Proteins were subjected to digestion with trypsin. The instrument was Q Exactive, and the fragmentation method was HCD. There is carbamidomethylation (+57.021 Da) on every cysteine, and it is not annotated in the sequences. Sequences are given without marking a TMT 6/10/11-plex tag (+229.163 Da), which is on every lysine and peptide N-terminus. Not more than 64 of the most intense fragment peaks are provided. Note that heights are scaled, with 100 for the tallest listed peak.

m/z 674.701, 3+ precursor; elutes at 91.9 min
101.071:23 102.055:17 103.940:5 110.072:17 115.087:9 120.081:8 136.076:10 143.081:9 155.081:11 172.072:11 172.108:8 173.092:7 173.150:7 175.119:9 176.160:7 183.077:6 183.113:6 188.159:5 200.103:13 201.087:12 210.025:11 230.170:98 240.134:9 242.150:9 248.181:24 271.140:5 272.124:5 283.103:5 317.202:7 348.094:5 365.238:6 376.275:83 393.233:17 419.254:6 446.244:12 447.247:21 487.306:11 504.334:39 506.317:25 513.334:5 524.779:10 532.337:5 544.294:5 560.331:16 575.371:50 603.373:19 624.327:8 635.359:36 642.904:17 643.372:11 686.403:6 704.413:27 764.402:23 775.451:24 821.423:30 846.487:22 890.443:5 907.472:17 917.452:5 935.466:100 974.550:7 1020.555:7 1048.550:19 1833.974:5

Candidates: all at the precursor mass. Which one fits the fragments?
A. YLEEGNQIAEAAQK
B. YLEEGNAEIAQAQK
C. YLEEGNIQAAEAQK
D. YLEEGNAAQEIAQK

C
Matched ions (b and y): 11 for A, 9 for B, 14 for C and 9 for D.

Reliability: 99%
Marked peaks: 101.071 -> imm. Q, 102.055 -> imm. E, 115.087 -> int. AA-CO, 136.076 -> imm. Y, 143.081 -> int. AA, 172.072 -> int. GN, 172.108 -> int. QA-CO, 173.092 -> int. AE-CO, 183.077 -> int. AE-H2O, 200.103 -> int. QA, 201.087 -> int. AE, 230.170 -> tag ion, 242.150 -> int. IQ, 271.140 -> int. QAA, 272.124 -> int. AAE, 365.238 -> a1, 376.275 -> y1, 393.233 -> b1, 487.306 -> y2-NH3, 504.334 -> y2, 506.317 -> b2, 575.371 -> y3, 635.359 -> b3, 686.403 -> y4-H2O, 704.413 -> y4, 764.402 -> b4, 775.451 -> y5, 821.423 -> b5, 846.487 -> y6, 907.472 -> a6, 917.452 -> b6-H2O, 935.466 -> b6, 974.550 -> y7, 1020.555 -> a7, 1048.550 -> b7